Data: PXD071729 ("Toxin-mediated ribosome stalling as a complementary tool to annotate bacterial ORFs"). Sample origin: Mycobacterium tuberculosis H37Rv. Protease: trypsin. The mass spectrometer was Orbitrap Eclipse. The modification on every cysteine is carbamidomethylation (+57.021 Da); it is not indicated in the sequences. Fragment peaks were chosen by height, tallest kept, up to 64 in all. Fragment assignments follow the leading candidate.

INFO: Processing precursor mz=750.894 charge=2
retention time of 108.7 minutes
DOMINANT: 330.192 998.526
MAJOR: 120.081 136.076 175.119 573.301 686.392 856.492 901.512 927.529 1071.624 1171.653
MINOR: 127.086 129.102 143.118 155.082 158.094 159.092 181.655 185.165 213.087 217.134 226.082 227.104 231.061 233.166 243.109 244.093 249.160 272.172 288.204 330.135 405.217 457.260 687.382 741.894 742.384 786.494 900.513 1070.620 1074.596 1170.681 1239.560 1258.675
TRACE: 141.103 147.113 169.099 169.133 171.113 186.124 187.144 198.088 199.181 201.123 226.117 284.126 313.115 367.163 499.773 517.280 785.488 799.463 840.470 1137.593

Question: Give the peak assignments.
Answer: {"F immonium": 120.08, "y11": 1171.65, "y1": 175.12, "y8": 856.49, "y9": 927.53, "y6": 686.39, "y5": 573.30, "y10": 1074.60, "y12": 1258.68, "b2-17": 226.08, "b2": 243.11, "precursor-18^2": 741.89, "precursor-17^2": 742.38, "y1-17": 158.09, "y7": 799.46, "b3-17": 313.12}

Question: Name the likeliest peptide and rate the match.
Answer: QNSPFAGILPEATR [almost certain]

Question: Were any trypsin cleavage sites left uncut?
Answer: Count: 0.

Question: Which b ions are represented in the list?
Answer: b2.

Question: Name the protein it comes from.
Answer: Possible transcriptional regulatory protein (Rv0744c, O53807), residues 134 to 147.

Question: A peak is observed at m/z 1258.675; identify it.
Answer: m/z: 1258.675 | Ion: y12 | Description: the last 12 residues (SPFAGILPEATR), charge 1+